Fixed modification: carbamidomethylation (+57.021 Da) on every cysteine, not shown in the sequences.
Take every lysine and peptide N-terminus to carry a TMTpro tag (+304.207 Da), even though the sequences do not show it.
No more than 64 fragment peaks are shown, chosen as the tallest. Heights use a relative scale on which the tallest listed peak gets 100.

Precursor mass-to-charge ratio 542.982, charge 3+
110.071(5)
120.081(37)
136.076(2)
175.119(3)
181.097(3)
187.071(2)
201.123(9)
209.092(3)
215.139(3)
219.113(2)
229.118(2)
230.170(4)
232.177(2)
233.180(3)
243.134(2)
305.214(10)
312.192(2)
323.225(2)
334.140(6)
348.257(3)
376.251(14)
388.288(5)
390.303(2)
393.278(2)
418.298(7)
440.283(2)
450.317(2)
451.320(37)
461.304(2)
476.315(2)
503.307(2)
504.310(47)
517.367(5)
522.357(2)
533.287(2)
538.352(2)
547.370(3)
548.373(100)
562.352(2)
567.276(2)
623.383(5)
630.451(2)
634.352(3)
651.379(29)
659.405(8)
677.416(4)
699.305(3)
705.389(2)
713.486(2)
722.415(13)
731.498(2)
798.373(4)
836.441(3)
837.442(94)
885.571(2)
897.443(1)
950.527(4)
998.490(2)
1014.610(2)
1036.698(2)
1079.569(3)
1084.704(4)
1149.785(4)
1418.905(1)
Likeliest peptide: AQFADIEPK [0.99]
Mods: only the fixed ones | Molecular formula: C62[13C]14H121N13[15N]4O21 | Calculated monoisotopic mass: 1625.9274 Da | Matched intensity: 81% | Protein: Egl nine homolog 1 (Egln1, P59722) | Organism: Rattus norvegicus | Precursor neutral mass: 1625.924 Da | Residues the ladder does not order: none
Assigned peaks: 120.08 = Imm-F, 187.07 = internal AD, 201.12 = internal DI-CO, 215.14 = internal IE-CO, 219.11 = internal FA, 229.12 = internal DI, 243.13 = internal IE, 305.21 = intact tag, 334.14 = internal FAD, 348.26 = a1, 376.25 = b1, 451.32 = y1, 476.32 = a2, 504.31 = b2, 548.37 = y2, 623.38 = a3, 634.35 = b3-NH3, 651.38 = b3, 659.41 = y3-H2O, 677.42 = y3, 705.39 = b4-NH3, 722.42 = b4, 837.44 = b5, 950.53 = b6, 1079.57 = b7
Probably co-isolated: IVITVVEEHER [z=3] - 175.12 = y1, 517.37 = b2, 630.45 = b3, 699.31 = y5, 731.50 = b4, 798.37 = y6, 897.44 = y7, 998.49 = y8

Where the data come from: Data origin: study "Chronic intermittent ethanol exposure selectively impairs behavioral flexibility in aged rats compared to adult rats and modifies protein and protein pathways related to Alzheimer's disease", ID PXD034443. This one is from Rattus norvegicus. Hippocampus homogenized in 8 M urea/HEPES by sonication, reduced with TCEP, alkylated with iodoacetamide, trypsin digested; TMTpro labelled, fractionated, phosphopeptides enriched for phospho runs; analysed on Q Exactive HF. Experimental condition: material: hippocampus; time: aged (70 weeks old at start); tmt mix: ethanol gavage and water gavage rats; fraction: 1. The sample was digested using trypsin. The instrument was Q Exactive HF.